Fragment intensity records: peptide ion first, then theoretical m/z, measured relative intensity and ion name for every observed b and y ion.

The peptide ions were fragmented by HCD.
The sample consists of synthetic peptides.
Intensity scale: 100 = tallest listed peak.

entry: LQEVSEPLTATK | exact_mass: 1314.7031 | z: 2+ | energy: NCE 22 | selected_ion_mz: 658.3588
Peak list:
x 147.113; intensity 6; ion y1
x 242.150; intensity 100; ion b2
x 248.160; intensity 5; ion y2
x 319.198; intensity 4; ion y3
x 371.193; intensity 48; ion b3
x 420.245; intensity 5; ion y4
x 470.261; intensity 28; ion b4
x 537.787; intensity 1; ion y10++
x 557.293; intensity 5; ion b5
x 601.817; intensity 17; ion y11++
x 630.382; intensity 25; ion y6
x 686.336; intensity 7; ion b6
x 759.425; intensity 11; ion y7
x 846.457; intensity 56; ion y8
x 945.525; intensity 33; ion y9
x 1074.568; intensity 87; ion y10

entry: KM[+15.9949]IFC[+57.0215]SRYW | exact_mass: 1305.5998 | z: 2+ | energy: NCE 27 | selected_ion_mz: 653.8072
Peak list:
x 276.138; intensity 22; ion b2
x 368.160; intensity 6; ion y2
x 389.222; intensity 11; ion b3
x 470.231; intensity 11; ion b7++
x 551.762; intensity 18; ion b8++
x 589.760; intensity 12; ion y8++
x 611.294; intensity 16; ion y4
x 771.324; intensity 31; ion y5
x 918.393; intensity 77; ion y6
x 939.454; intensity 10; ion b7
x 1031.477; intensity 100; ion y7
x 1178.512; intensity 68; ion y8

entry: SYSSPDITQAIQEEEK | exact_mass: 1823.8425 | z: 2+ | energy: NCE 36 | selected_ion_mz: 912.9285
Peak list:
x 147.113; intensity 18; ion y1
x 251.103; intensity 100; ion b2
x 276.155; intensity 26; ion y2
x 338.135; intensity 24; ion b3
x 405.198; intensity 22; ion y3
x 425.167; intensity 2; ion b4
x 534.241; intensity 46; ion y4
x 637.246; intensity 2; ion b6
x 662.299; intensity 58; ion y5
x 700.849; intensity 5; ion y12++
x 775.383; intensity 53; ion y6
x 846.420; intensity 63; ion y7
x 974.479; intensity 24; ion y8
x 1075.527; intensity 69; ion y9
x 1188.611; intensity 18; ion y10
x 1303.638; intensity 17; ion y11
x 1400.690; intensity 32; ion y12
x 1487.722; intensity 5; ion y13
x 1574.754; intensity 4; ion y14

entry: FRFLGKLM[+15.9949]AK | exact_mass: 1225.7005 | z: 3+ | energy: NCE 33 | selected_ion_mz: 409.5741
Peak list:
x 147.113; intensity 36; ion y1
x 218.150; intensity 44; ion y2
x 226.126; intensity 2; ion b3++
x 239.638; intensity 2; ion y4++
x 303.686; intensity 5; ion y5++
x 304.177; intensity 86; ion b2
x 332.197; intensity 6; ion y6++
x 365.185; intensity 42; ion y3
x 375.227; intensity 6; ion b6++
x 388.739; intensity 3; ion y7++
x 431.769; intensity 25; ion b7++
x 451.245; intensity 77; ion b3
x 462.273; intensity 4; ion y8++
x 478.269; intensity 78; ion y4
x 505.286; intensity 4; ion b8++
x 540.323; intensity 3; ion y9++
x 564.329; intensity 38; ion b4
x 606.364; intensity 9; ion y5
x 621.351; intensity 100; ion b5
x 663.386; intensity 23; ion y6
x 749.446; intensity 55; ion b6
x 862.530; intensity 3; ion b7

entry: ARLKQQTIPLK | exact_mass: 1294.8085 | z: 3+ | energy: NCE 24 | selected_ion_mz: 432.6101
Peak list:
x 147.113; intensity 95; ion y1
x 228.146; intensity 5; ion b2
x 260.197; intensity 10; ion y2
x 299.195; intensity 12; ion b5++
x 341.230; intensity 10; ion b3
x 357.250; intensity 51; ion y3
x 363.224; intensity 5; ion b6++
x 413.748; intensity 12; ion b7++
x 414.253; intensity 7; ion y7++
x 469.325; intensity 35; ion b4
x 470.290; intensity 56; ion b8++
x 518.817; intensity 79; ion b9++
x 534.842; intensity 7; ion y9++
x 571.381; intensity 25; ion y5
x 575.359; intensity 100; ion b10++
x 597.383; intensity 7; ion b5
x 699.440; intensity 19; ion y6
x 939.573; intensity 14; ion b8